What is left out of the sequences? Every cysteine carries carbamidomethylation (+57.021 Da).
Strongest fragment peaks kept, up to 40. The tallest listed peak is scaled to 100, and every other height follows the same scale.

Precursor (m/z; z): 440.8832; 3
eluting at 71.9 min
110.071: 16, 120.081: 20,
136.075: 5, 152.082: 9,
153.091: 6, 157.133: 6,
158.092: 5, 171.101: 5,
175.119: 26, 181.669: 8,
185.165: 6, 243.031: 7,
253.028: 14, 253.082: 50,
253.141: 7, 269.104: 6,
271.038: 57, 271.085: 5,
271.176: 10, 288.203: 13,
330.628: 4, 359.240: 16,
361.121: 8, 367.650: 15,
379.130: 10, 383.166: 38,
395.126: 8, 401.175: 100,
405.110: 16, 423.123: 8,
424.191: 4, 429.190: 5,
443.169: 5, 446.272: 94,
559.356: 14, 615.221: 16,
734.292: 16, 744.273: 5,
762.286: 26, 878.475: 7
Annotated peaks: 110.07 is imm H, 120.08 is imm F, 158.09 is y1-NH3, 175.12 is y1, 271.18 is y2-NH3, 288.20 is y2, 359.24 is y3, 443.17 is b4, 446.27 is y4, 559.36 is y5, 615.22 is b6, 734.29 is a7, 744.27 is b7-H2O, 762.29 is b7, 878.48 is y8
Likeliest peptide: SSMHDGFISALR
Estimated probability: 99%
Chemical formula: C56H89N17O18S
Precursor error: -1.1 ppm
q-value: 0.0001
Precursor neutral mass: 1319.628 Da

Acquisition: In terms of species, the sample is from Mycobacterium tuberculosis H37Rv. Protease for the digest: trypsin. Recorded on Orbitrap Eclipse.